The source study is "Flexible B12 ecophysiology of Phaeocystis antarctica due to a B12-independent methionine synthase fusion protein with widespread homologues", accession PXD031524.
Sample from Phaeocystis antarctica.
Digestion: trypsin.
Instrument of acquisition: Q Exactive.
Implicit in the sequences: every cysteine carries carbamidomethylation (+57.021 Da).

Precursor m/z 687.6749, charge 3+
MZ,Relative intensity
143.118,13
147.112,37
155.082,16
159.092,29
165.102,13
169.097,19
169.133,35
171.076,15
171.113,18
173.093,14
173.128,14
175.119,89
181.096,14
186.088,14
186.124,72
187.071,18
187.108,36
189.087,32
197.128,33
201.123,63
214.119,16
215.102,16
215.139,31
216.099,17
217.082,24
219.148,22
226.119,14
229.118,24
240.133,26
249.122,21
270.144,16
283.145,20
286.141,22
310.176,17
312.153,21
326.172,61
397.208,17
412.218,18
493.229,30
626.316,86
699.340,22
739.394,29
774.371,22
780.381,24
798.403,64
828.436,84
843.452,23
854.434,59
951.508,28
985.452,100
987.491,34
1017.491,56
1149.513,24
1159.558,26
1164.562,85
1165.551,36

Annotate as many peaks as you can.
y6+ 626.32, y10+ 1164.56, b7+ 798.40, y8+ 854.43, y9+ 1017.49, y1+ 147.11, y7+ 739.39, b2-H2O+ 240.13, b7-H2O+ 780.38, int. DLG 286.14, b6+ 699.34, int. PTNV 412.22, y3+ 397.21, y2+ 310.18

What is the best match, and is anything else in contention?
EKEPTNVVFYDLGATSYK [99%]

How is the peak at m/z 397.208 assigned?
Peak at m/z 397.208, assigned y3+: the last 3 residues (SYK), charge 1+.

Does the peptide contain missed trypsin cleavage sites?
1, on the C-terminal side of K2.

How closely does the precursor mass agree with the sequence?
The deviation from the calculated m/z of 687.6774 is -3.6 ppm.